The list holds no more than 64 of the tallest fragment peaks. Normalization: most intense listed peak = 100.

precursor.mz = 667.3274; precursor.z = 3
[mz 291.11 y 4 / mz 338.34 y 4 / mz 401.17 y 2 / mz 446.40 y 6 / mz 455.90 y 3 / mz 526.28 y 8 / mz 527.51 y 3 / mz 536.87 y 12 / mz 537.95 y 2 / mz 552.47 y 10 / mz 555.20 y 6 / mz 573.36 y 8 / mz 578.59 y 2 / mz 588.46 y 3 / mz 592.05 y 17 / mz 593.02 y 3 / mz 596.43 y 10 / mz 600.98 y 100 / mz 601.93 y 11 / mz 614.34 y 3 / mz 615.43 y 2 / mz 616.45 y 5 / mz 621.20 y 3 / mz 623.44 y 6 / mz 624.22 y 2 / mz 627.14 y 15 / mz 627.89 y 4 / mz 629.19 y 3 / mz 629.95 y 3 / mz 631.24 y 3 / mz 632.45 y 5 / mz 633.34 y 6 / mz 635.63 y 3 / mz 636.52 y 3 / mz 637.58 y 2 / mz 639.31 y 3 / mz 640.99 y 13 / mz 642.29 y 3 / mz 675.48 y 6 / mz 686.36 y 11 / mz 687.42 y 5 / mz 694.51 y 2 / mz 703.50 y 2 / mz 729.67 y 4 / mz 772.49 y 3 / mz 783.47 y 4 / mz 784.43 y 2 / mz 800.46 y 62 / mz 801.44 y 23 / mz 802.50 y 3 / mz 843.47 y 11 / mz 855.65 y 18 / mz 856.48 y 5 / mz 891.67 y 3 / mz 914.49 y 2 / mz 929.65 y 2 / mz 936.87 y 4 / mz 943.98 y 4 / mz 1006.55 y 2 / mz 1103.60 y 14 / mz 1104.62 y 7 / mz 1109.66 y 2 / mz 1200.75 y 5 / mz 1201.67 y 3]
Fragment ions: 675.48 y_6 | 891.67 y_8 | 1006.55 y_9 | 1103.60 y_10 | 552.47 y_10(2+) | 1200.75 y_11 | 600.98 y_11(2+) | 573.36 b_5 | 686.36 b_6 | 1109.66 b_10 | 855.65 b_15(2+) | 592.05 y_11-H2O(2+) | 783.47 b_7-NH3 | 800.46 b_7 or y_15(2+) | 687.42 b_6 iso1 | 784.43 b_7-NH3 iso1 | 1104.62 y_10 iso1 | 1201.67 y_11 iso1
Interpretation: RDEATLNPPDTDIRDSGK
Confidence: confident
PTMs: none
Chemical formula: C81H134N26O33
Backbone bonds with an ion: 8 of 17
Neutral mass: 1998.960 Da

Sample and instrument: The protein sample was treated with trypsin for digestion. Fragment m/z values are accurate only to about 0.5.